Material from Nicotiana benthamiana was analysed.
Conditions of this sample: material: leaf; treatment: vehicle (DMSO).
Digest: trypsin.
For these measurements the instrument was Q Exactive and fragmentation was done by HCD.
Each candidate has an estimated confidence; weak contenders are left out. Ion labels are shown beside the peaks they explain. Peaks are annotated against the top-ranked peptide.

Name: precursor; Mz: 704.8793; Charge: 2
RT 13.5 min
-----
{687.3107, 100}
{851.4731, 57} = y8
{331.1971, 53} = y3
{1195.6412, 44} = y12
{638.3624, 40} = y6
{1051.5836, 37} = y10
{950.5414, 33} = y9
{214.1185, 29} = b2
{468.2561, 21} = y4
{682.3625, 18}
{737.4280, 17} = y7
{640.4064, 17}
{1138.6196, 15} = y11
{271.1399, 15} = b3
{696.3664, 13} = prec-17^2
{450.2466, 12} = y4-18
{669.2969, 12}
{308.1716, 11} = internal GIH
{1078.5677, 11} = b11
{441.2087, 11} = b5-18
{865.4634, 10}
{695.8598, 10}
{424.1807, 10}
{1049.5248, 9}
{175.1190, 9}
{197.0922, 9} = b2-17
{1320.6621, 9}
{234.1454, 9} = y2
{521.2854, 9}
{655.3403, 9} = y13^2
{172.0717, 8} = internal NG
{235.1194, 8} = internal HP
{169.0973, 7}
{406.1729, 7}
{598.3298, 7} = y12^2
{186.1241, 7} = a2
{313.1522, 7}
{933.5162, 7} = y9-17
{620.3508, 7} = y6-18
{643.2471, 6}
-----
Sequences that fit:
1. VNGSTVNVGIHPSK (secure)
Calculated mass: 1407.7470 Da | Precursor error: -2.1 ppm | Intensity explained: 67% | Bond coverage: 11 of 13 | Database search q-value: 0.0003 | Precursor neutral mass: 1407.744 Da